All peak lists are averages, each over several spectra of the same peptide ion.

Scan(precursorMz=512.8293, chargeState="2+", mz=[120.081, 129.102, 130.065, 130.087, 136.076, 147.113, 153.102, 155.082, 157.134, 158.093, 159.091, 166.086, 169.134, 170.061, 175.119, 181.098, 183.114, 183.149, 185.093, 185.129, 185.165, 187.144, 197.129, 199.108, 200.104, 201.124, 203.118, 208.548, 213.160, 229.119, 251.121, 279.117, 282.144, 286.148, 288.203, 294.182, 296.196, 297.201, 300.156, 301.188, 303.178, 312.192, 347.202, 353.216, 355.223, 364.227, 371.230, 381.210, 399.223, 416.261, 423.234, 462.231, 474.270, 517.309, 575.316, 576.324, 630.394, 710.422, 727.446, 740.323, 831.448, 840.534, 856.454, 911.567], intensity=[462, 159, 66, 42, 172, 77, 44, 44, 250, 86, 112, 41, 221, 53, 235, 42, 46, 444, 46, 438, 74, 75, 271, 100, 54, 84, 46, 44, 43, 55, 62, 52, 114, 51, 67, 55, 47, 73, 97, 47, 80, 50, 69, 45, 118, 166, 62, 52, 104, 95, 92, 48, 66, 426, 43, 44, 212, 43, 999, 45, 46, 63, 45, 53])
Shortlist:
1. LALPLTLAGR: 99%
Modified residues: none; Formula: C47H85N13O12; Calculated monoisotopic mass: 1023.6441 Da; Backbone bonds with an ion: 8 of 9; Protein match: ATP-dependent RNA helicase RhlB (rhlB, P0A8J8); Location: 38-47; Protein's organism: Escherichia coli; Order not shown by the fragments: A8-G9
Ions assigned: 727.45 (y7) | 185.13 (b2) | 517.31 (y5) | 157.13 (a2) | 175.12 (y1) | 630.39 (y6) | 364.23 (y7++) | 355.22 (y7-H2O++) | 416.26 (y4) | 158.09 (y1-NH3) | 303.18 (y3) | 840.53 (y8) | 294.18 (internal PLT-H2O) | 911.57 (y9) | 286.15 (y3-NH3) | 312.19 (internal PLT) | 710.42 (y7-NH3)

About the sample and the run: Source organism: Escherichia coli. Tandem mass spectra were obtained by HCD.